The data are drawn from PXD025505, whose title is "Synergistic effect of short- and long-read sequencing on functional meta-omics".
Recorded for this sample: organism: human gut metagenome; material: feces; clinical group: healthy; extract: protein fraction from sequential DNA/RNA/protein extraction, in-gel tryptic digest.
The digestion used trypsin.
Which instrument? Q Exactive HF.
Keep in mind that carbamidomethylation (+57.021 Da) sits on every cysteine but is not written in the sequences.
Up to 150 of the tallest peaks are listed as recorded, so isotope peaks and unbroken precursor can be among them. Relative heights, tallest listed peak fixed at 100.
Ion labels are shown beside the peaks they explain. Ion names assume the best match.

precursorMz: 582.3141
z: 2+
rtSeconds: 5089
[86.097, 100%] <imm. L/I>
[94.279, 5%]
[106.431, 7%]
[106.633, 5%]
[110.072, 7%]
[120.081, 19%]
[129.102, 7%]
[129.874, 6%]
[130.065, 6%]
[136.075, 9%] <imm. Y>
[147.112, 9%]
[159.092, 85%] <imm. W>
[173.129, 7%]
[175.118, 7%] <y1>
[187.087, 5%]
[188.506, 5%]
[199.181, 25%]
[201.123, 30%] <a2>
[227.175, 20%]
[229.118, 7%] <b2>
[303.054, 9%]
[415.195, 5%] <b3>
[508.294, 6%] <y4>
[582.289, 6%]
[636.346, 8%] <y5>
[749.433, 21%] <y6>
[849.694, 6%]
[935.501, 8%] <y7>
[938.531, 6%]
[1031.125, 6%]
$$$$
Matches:
1. DLWLQGLYR 99%
Mods: none | Elemental formula: C55H82N14O14 | Theoretical neutral mass: 1162.6135 Da | Intensity explained: 63% | Cleavages seen: 5 of 8 | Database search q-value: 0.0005 | Order not shown by the fragments: D1-L2, G6-Y8